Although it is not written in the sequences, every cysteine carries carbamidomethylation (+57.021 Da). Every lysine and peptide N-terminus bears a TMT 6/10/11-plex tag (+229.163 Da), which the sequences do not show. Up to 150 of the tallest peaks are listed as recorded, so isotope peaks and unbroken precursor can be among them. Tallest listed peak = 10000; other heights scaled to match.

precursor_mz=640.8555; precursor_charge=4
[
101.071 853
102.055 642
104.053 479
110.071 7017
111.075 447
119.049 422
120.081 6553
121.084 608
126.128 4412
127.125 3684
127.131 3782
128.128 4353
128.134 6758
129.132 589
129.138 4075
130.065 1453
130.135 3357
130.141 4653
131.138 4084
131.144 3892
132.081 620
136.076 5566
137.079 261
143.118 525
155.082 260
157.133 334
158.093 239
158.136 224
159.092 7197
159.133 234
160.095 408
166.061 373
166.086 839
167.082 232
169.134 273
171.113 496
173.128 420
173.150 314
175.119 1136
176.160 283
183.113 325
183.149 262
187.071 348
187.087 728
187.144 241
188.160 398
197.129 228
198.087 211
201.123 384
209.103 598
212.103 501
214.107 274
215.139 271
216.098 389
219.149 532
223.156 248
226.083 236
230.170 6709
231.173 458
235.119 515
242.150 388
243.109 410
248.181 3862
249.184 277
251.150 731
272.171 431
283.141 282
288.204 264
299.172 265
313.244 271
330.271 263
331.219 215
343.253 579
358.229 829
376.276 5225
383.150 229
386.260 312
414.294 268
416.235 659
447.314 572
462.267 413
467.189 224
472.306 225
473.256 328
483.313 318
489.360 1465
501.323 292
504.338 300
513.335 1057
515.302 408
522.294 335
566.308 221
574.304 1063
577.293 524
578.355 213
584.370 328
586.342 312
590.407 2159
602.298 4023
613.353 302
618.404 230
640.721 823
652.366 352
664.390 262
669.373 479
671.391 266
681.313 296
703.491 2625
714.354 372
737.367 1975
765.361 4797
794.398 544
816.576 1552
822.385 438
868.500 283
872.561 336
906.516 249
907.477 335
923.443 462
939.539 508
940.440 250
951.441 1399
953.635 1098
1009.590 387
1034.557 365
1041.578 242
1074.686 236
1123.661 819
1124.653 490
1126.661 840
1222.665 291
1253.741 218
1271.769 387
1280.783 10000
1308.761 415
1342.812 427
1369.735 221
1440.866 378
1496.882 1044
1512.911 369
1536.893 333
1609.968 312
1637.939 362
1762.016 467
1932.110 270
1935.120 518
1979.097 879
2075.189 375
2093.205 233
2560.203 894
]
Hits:
1. ADGEYWLGLQNMHLLTLK - 99%
Chemical formula: C112[13C]8H188N26[15N]2O31S
Precursor error: +0.1 ppm
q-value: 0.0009
Protein: Microfibril-associated glycoprotein 4 (MFAP4, P55083)
Location: 106-123
Taxon: Homo sapiens
Order not fixed by the main ion series: A1-D2, G8-M12
Matched peaks:
| m/z | ion |
|---|---|
| 101.071 | imm. Q |
| 102.055 | imm. E |
| 104.053 | imm. M |
| 110.071 | imm. H |
| 111.075 | imm. H iso1 |
| 126.128 | reporter ion |
| 127.125 | reporter ion |
| 127.131 | reporter ion |
| 128.128 | reporter ion |
| 128.134 | reporter ion |
| 129.132 | reporter ion |
| 129.138 | reporter ion |
| 130.135 | reporter ion |
| 130.141 | reporter ion |
| 131.138 | reporter ion |
| 131.144 | reporter ion |
| 136.076 | imm. Y |
| 137.079 | imm. Y iso1 |
| 143.118 | LG-CO internal |
| 159.092 | imm. W |
| 160.095 | imm. W iso1 |
| 171.113 | LG internal |
| 187.071 | GE internal |
| 187.144 | LT-CO internal |
| 197.129 | LT-H2O internal |
| 215.139 | LT internal |
| 223.156 | HL-CO internal |
| 230.170 | whole tag |
| 231.173 | whole tag iso1 |
| 242.150 | LQ internal |
| 243.109 | QN internal |
| 251.150 | HL internal |
| 299.172 | GLQ internal |
| 376.276 | y1+ |
| 383.150 | NMH internal |
| 416.235 | b2+ |
| 473.256 | b3+ |
| 489.360 | y2+ |
| 574.304 | a4+ |
| 590.407 | y3+ |
| 602.298 | b4+ |
| 703.491 | y4+ |
| 737.367 | a5+ |
| 765.361 | b5+ |
| 816.576 | y5+ |
| 923.443 | a6+ |
| 951.441 | b6+ |
| 953.635 | y6+ |
| 1308.761 | y9-H2O+ |
| 1496.882 | y11+ |
| 1609.968 | y12+ |

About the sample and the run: The sample was sourced from Homo sapiens. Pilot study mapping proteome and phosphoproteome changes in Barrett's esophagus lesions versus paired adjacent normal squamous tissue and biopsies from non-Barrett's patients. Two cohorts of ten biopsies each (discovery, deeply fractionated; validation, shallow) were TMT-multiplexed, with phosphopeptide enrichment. Sample details: material: esophageal biopsy; multiplexed: Barrett's esophagus, paired adjacent normal and non-Barrett's control biopsies. Protease: trypsin. Spectra from Q Exactive HF-X. Multiply charged fragments may be listed at their singly charged m/z, since the data were charge-deconvoluted.